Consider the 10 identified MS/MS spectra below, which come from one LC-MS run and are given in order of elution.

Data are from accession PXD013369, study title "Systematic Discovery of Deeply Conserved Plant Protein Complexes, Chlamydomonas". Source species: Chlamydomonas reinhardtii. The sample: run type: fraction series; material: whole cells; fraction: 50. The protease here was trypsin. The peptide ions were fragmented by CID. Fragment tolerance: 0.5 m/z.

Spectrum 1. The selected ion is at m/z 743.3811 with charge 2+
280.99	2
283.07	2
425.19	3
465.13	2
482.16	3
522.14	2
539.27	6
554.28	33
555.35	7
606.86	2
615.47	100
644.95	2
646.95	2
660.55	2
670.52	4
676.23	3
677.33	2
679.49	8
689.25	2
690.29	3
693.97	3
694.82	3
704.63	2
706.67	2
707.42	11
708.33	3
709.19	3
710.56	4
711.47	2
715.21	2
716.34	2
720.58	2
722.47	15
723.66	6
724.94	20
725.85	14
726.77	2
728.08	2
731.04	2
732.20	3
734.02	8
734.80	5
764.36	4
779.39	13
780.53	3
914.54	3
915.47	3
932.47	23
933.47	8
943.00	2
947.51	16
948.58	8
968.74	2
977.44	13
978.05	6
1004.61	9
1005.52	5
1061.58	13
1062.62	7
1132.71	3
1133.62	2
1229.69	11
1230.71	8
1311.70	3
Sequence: AGQPAGGPAGPAPGPQR
Confidence: confident, 99%
Peak annotations:
554.28 → y5
722.47 → y7 +PA
779.39 → y8 +G
947.51 → y10 +PA
1004.61 → y11 +G
1061.58 → y12 +G
1132.71 → y13 +A
1229.69 → y14 +P
615.47 → y14++
425.19 → b5
482.16 → b6 +G
539.27 → b7 +G
707.42 → b9 +PA
764.36 → b10 +G
932.47 → b12 +PA
1311.70 → b16
690.29 → b9-NH3
914.54 → b12-H2O
915.47 → b12-NH3
555.35 → y5 13C
708.33 → b9 13C
723.66 → y7 13C
780.53 → y8 13C
933.47 → b12 13C
948.58 → y10 13C
1005.52 → y11 13C
1062.62 → y12 13C
1133.62 → y13 13C
1230.71 → y14 13C

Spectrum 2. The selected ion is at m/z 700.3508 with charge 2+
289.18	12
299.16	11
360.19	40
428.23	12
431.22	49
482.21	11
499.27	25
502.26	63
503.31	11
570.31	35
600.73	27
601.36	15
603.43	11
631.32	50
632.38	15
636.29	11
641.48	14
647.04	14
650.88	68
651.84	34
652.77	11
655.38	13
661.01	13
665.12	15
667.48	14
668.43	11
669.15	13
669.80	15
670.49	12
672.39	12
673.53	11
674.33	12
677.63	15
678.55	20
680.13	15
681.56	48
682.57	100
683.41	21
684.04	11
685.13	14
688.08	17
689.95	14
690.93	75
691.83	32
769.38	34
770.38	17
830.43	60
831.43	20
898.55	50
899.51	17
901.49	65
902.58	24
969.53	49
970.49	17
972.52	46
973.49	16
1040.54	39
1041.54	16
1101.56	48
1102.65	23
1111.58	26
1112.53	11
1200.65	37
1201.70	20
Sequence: AQVEAAQAEAAANR
Confidence: confident, 99%
Peak annotations:
289.18 → y2 +NR
360.19 → y3 +A
431.22 → y4 +A
502.26 → y5 +A
631.32 → y6 +E
830.43 → y8 +QA
901.49 → y9 +A
972.52 → y10 +A
1101.56 → y11 +E
1200.65 → y12 +V
665.12 → y13++ +Q
299.16 → b3 +AQV
428.23 → b4 +E
499.27 → b5 +A
570.31 → b6 +A
769.38 → b8 +QA
898.55 → b9 +E
969.53 → b10 +A
1040.54 → b11 +A
1111.58 → b12 +A
482.21 → b5-NH3
503.31 → y5 13C
632.38 → y6 13C
770.38 → b8 13C
831.43 → y8 13C
899.51 → b9 13C
902.58 → y9 13C
970.49 → b10 13C
973.49 → y10 13C
1041.54 → b11 13C
1102.65 → y11 13C
1112.53 → b12 13C
1201.70 → y12 13C

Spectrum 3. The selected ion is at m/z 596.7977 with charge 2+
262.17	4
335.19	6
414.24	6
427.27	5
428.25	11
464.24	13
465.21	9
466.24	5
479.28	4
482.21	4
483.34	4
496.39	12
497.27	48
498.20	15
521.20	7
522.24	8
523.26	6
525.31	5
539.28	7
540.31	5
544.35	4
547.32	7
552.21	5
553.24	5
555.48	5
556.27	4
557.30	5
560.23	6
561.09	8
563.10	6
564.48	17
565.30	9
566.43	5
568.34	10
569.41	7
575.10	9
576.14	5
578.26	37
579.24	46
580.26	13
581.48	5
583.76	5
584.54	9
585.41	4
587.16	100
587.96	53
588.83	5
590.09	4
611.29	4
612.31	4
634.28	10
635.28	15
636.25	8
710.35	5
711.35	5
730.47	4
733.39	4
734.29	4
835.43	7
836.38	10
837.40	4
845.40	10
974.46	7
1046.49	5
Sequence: M[+15.9949]AEDTQQLLK
Confidence: probable, 90%
Peak annotations:
730.47 → y6
845.40 → y7 +D
974.46 → y8 +E
1046.49 → b9
483.34 → y4-H2O

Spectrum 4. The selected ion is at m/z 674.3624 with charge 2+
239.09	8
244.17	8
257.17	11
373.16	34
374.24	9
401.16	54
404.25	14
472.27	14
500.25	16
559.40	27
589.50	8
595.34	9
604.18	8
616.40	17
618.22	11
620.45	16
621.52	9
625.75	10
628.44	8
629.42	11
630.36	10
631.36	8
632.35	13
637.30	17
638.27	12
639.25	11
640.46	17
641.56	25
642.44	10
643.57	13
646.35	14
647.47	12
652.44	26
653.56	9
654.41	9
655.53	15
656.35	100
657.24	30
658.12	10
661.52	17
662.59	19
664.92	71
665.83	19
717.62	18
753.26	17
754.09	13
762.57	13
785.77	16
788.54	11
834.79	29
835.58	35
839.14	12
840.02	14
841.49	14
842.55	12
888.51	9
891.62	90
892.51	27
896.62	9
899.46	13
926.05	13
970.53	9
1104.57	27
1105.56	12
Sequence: TEFEAEGIKVPK
Confidence: probable, 90%
Peak annotations:
244.17 → y2 +PK
641.56 → y6
841.49 → y8 +AE
970.53 → y9 +E
559.40 → y10++ +F
1104.57 → b10
664.92 → precursor-H2O++
642.44 → y6 13C
1105.56 → b10 13C

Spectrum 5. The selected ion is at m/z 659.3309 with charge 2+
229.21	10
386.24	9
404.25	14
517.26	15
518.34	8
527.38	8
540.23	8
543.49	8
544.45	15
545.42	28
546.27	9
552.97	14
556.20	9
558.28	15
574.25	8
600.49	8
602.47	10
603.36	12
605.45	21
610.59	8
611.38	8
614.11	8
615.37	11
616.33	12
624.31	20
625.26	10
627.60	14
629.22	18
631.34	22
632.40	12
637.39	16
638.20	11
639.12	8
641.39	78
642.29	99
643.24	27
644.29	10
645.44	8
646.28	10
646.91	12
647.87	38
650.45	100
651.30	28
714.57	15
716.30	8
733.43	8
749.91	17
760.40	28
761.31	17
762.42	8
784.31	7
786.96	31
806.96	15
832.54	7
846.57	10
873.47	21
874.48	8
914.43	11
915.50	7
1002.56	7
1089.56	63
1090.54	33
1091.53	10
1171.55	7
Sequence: VESELNELEQK
Confidence: confident, 99%
Peak annotations:
404.25 → y3 +EQK
517.26 → y4 +L
646.28 → y5 +E
760.40 → y6 +N
873.47 → y7 +L
1002.56 → y8 +E
1089.56 → y9 +S
545.42 → y9++
229.21 → b2 +VE
558.28 → b5 +SEL
914.43 → b8 +NEL
1171.55 → b10 +EQ
386.24 → y3-H2O
540.23 → b5-H2O
784.31 → b7-NH3
650.45 → precursor-H2O++
761.31 → y6 13C
874.48 → y7 13C
915.50 → b8 13C
1090.54 → y9 13C

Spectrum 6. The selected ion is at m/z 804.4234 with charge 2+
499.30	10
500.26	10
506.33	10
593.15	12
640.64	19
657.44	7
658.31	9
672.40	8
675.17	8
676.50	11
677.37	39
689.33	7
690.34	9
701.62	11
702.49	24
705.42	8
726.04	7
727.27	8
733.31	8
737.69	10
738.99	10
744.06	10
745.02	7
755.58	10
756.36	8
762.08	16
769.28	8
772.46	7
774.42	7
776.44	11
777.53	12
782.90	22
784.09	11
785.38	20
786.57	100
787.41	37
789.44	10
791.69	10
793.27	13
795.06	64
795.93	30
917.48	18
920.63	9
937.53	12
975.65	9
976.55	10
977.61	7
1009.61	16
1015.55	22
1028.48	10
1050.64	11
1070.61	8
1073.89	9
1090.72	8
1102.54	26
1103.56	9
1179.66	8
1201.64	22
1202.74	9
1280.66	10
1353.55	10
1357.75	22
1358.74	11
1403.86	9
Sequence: LHGVVSPETVDEVAR
Confidence: confident, 99%
Peak annotations:
789.44 → y7
1015.55 → y9 +PE
1102.54 → y10 +S
1201.64 → y11 +V
1357.75 → y13 +GV
506.33 → b5
690.34 → b7 +SP
920.63 → b9 +ET
772.46 → y7-NH3
672.40 → b7-H2O
795.06 → precursor-H2O++
1103.56 → y10 13C
1202.74 → y11 13C
1358.74 → y13 13C

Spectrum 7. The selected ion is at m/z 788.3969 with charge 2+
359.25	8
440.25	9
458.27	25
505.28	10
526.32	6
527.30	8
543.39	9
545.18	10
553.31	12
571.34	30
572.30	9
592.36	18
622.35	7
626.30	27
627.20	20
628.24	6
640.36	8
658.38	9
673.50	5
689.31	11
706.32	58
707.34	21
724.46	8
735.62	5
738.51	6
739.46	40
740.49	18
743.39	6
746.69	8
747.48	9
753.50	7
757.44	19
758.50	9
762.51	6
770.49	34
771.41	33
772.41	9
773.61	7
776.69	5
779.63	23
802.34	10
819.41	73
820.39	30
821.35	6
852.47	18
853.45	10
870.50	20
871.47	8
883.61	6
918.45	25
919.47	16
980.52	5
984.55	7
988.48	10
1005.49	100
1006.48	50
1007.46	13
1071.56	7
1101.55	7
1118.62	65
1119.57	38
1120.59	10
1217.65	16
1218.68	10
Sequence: TGAEVISVLNSDENK
Confidence: confident, 99%
Peak annotations:
505.28 → y4
592.36 → y5 +S
706.32 → y6 +N
819.41 → y7 +L
918.45 → y8 +V
1005.49 → y9 +S
1118.62 → y10 +I
1217.65 → y11 +V
359.25 → b4
458.27 → b5 +V
571.34 → b6 +I
658.38 → b7 +S
757.44 → b8 +V
870.50 → b9 +L
984.55 → b10 +N
1071.56 → b11 +S
689.31 → y6-NH3
802.34 → y7-NH3
988.48 → y9-NH3
1101.55 → y10-NH3
440.25 → b5-H2O
553.31 → b6-H2O
640.36 → b7-H2O
739.46 → b8-H2O
852.47 → b9-H2O
543.39 → a6
779.63 → precursor-H2O++
572.30 → b6 13C
707.34 → y6 13C
740.49 → b8-H2O 13C
758.50 → b8 13C
820.39 → y7 13C
853.45 → b9-H2O 13C
871.47 → b9 13C
919.47 → y8 13C
1006.48 → y9 13C
1119.57 → y10 13C
1218.68 → y11 13C

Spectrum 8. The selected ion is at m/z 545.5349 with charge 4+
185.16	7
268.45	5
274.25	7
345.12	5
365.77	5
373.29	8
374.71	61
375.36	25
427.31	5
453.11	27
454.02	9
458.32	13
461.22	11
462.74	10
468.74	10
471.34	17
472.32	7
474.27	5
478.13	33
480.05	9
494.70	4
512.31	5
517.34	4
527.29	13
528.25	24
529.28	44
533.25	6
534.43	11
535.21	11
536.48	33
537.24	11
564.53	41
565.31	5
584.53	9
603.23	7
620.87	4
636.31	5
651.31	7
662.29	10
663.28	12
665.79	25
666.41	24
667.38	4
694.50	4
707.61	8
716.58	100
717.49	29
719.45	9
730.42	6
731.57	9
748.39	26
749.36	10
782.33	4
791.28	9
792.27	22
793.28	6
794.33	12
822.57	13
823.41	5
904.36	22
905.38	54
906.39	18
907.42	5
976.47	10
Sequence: AGVKDYRLTYYTPDYVVR
Confidence: confident, 99%
Peak annotations:
274.25 → y2 +VR
373.29 → y3 +V
536.48 → y4 +Y
651.31 → y5 +D
748.39 → y6 +P
374.71 → y6++
976.47 → y15++
471.34 → b5
584.53 → b10++
665.79 → b11++ +Y
716.58 → b12++ +T
478.13 → b12+++
822.57 → b14++ +PD
730.42 → y6-H2O
707.61 → b12-H2O++
472.32 → b5 13C
749.36 → y6 13C

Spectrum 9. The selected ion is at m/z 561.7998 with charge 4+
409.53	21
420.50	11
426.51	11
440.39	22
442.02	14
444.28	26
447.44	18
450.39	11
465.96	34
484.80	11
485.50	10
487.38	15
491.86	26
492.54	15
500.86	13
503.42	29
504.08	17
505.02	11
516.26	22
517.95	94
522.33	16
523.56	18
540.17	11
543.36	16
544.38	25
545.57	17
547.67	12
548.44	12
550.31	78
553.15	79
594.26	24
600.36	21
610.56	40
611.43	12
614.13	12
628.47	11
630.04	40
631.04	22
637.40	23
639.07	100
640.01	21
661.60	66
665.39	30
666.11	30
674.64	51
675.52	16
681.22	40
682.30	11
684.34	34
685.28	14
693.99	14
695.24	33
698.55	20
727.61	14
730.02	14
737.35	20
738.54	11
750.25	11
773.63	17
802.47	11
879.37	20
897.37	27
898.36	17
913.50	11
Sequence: FGLEYASEAGTLERPVIVHR
Confidence: probable, 90%
Peak annotations:
610.56 → y10++
639.07 → y11++ +G
674.64 → y12++ +A
681.22 → b6
897.37 → b8 +SE
879.37 → b8-H2O
682.30 → b6 13C
898.36 → b8 13C

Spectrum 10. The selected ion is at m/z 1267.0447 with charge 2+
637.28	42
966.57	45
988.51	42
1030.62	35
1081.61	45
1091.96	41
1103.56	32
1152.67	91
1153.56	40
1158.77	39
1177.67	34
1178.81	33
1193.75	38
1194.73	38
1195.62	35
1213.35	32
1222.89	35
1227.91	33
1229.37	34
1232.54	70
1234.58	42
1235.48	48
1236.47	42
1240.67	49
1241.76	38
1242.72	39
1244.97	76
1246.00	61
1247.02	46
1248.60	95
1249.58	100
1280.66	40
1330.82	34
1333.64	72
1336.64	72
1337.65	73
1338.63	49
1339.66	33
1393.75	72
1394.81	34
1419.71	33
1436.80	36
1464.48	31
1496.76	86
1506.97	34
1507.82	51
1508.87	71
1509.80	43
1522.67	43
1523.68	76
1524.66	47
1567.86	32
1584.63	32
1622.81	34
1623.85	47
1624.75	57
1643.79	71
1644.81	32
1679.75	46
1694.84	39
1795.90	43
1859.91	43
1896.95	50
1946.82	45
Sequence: IGMDVASSEFYTEDGMYDLDFK
Confidence: probable, 90%
Peak annotations:
637.28 → y5
988.51 → y8 +GMY
1103.56 → y9 +D
1232.54 → y10 +E
1333.64 → y11 +T
1496.76 → y12 +Y
1643.79 → y13 +F
1859.91 → y15 +SE
1946.82 → y16 +S
1896.95 → b17
1644.81 → y13 13C